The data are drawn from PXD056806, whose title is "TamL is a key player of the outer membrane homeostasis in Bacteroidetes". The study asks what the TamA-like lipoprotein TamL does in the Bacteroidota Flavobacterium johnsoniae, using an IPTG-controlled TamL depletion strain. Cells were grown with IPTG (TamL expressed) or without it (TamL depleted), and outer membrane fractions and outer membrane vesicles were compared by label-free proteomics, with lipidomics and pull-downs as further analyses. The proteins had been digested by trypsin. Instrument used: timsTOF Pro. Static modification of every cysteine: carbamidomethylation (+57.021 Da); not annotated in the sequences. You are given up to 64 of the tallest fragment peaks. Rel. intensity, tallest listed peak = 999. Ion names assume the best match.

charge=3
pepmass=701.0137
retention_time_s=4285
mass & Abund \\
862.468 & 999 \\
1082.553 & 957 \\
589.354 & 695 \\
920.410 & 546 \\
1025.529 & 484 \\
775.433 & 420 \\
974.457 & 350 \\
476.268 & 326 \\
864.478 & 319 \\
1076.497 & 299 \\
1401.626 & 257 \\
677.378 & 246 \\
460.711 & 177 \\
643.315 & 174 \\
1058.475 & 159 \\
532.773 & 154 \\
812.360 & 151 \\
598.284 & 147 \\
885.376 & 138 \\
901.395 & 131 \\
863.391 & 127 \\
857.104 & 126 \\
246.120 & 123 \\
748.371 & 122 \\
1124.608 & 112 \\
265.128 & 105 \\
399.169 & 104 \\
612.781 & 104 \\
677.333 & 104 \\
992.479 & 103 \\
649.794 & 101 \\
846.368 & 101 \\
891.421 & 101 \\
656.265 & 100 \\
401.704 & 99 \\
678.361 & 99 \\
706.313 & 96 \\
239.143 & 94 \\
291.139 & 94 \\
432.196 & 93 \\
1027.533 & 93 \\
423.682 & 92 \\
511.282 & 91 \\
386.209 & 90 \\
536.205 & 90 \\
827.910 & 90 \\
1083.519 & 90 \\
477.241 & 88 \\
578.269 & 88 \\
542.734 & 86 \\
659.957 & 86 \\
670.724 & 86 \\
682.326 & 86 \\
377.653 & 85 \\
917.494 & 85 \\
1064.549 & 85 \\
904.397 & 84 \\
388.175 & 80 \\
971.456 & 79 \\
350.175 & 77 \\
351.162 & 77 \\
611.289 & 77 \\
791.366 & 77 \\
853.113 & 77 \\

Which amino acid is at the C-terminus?
Lysine (K).

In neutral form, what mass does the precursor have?
2100.019 Da; that is (m/z − 1.00728) times 3.

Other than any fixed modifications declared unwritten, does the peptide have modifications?
No, nothing to report.

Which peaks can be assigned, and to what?
476.268 [y4]; 589.354 [y5 +I]; 775.433 [y6 +W]; 862.468 [y7 +S]; 1025.529 [y8 +Y]; 1082.553 [y9 +G]; 677.333 [y12^2+ +DGV]; 386.209 [b3 +QKE]; 748.371 [b6 +QFS]; 863.391 [b7 +D]; 432.196 [b7^2+]; 920.410 [b8 +G]; 460.711 [b8^2+]; 1076.497 [b10 +VG]; 1064.549 [y9-18]; 532.773 [y9-18^2+]; 643.315 [b5-18]; 846.368 [b7-17]; 423.682 [b7-17^2+]; 1058.475 [b10-18]; 611.289 [b11-18^2+]

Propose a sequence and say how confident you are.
{"QKEQFSDGVGYSWIDTLK": 0.99}

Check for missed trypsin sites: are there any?
1; cleavage was missed after K2.

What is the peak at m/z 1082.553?
Ion: y9. m/z: 1082.553. Corresponds to the last 9 residues (GYSWIDTLK), charge 1+.